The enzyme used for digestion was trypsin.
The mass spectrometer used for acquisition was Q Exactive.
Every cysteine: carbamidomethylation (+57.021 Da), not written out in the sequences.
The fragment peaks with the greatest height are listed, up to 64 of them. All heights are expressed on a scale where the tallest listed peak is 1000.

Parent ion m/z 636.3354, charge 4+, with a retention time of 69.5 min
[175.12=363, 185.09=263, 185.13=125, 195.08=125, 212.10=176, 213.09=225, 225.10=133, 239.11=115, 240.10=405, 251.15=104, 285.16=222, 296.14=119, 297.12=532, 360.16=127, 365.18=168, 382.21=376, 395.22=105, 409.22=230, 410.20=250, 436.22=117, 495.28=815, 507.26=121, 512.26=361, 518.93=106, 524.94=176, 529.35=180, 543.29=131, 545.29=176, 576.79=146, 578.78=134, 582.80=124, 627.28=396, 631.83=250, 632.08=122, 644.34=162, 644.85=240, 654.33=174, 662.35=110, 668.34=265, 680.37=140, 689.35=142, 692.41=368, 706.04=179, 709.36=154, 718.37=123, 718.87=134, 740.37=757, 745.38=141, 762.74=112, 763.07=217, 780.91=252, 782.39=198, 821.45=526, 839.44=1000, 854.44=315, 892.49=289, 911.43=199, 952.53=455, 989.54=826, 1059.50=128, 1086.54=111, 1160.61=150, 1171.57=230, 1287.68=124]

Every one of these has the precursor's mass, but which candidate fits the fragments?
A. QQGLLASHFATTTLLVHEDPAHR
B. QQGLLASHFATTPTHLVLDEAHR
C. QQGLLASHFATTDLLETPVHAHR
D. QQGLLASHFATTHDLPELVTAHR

B: QQGLLASHFATTPTHLVLDEAHR. Matched b and y ion counts: 9 for A, 15 for B, 10 for C and 9 for D.

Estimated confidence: 99%
Peak labels:
175.12 y1
185.13 int. LA
225.10 int. SH
239.11 b2-H2O
240.10 b2-NH3
251.15 int. HL
296.14 b3-H2O
297.12 b3-NH3
409.22 b4-H2O
410.20 b4-NH3
512.26 y4
545.29 y9++
627.28 y5
631.83 precursor-H2O++++
632.08 precursor-NH3++++
644.34 y11++
644.85 y11++ isotope
668.34 y18+++
680.37 b7-H2O
706.04 y19+++
718.37 b14-H2O++
718.87 b14-NH3++
740.37 y6
745.38 y13++
762.74 y21+++
763.07 y21+++ isotope
780.91 y14++
839.44 y7
854.44 y15++
952.53 y8
1287.68 y11